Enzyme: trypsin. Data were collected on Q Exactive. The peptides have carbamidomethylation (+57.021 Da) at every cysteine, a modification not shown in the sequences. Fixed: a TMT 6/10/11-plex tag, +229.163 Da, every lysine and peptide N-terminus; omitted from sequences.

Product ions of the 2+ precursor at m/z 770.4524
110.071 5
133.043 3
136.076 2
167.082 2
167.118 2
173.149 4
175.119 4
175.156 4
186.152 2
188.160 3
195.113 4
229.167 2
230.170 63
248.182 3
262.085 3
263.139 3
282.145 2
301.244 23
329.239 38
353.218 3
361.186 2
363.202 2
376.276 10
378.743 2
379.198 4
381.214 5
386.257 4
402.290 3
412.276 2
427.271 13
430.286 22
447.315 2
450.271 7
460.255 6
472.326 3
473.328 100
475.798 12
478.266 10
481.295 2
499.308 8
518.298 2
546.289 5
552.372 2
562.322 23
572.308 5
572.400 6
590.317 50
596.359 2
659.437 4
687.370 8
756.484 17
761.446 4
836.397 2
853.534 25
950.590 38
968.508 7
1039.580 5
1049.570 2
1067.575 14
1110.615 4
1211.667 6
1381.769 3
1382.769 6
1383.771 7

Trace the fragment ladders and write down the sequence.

The precursor at m/z 770.4524, charge 2+, has a neutral mass of 1538.890 Da.

y series read C-terminus first; origin at water plus a proton (19.018):
y1 376.276: +357.258 = K(+229.16)
y2 473.328: +97.052 = P
y3 572.400: +99.072 = V
y5 756.484: +184.084 = a gap, perhaps P + S
y6 853.534: +97.050 = P
y7 950.590: +97.056 = P
y8 1110.615: +160.025 = C(+57.02)
y9 1211.667: +101.052 = T
End of the y ladder to MH+: 328.23 = V with the terminal +229.16

b series | from N-terminus | start H+ (1.007):
b1 329.239: +328.232 = V with the terminal +229.16
b2 430.286: +101.047 = T
b3 590.317: +160.031 = C(+57.02)
b4 687.370: +97.053 = P
b(n) 968.508: +281.138 = a gap that this step does not resolve
b(n) 1067.575: +99.067 = V
(MH+ - H2O) less the final b ion: 454.31 = a gap, perhaps K(+229.16) + P

What the steps support is VTCPP[184.084 Da]VPK; they leave the rest open.

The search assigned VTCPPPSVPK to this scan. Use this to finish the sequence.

- PS: calculated 184.085, observed 184.084
Total: 1538.890 Da calculated, 1538.890 Da from the precursor.

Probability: 99%
Annotated peaks:
C(cam) immonium 133.043
internal-PP-CO 167.118
internal-PP 195.113
cleaved tag 230.170
internal-TC 262.085
internal-PPS 282.145
a1 301.244
b1 329.239
y1 376.276
y5++ 378.743
internal-PPPS 379.198
internal-PPSV 381.214
a2 402.290
b2-H2O 412.276
y6++ 427.271
b2 430.286
y2 473.328
y7++ 475.798
internal-PPPSV 478.266
a3 562.322
b3-H2O 572.308
y3 572.400
b3 590.317
b4 687.370
y5 756.484
parent-H2O++ 761.446
y6 853.534
y7 950.590
b7 968.508
a8 1039.580
b8-H2O 1049.570
b8 1067.575
y8 1110.615
y9 1211.667